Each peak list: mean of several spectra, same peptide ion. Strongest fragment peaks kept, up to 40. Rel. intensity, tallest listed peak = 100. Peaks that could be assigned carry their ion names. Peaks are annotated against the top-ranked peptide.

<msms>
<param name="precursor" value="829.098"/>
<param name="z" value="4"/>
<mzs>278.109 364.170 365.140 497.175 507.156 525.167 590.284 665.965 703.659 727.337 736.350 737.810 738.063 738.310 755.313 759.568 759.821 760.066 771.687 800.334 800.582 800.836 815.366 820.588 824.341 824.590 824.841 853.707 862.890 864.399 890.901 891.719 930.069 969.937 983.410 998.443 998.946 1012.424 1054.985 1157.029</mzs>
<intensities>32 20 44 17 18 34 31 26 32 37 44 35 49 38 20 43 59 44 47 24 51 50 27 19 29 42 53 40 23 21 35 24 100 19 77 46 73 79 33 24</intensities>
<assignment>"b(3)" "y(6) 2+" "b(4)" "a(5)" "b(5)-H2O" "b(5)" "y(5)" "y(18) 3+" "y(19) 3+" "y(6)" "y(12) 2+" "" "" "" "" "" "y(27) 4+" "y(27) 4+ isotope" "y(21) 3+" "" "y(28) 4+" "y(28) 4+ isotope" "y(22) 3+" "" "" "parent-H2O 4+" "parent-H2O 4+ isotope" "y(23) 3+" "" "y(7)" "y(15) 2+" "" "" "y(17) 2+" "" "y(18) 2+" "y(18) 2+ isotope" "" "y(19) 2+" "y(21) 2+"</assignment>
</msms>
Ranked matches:
#1 GGYSC(+57.02)N(+0.98)N(+0.98)DMGFLGSAGHDPLFYSHHSNVDR [highly likely]
Modified residues: carbamidomethylation on C5, deamidation on N6 and deamidation on N7
Formula: C141H197N41O49S2
Monoisotopic mass: 3312.3625 Da
Backbone bonds with an ion: 15 of 29

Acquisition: The sample comes from Zea mays. Method used for fragmentation: CID.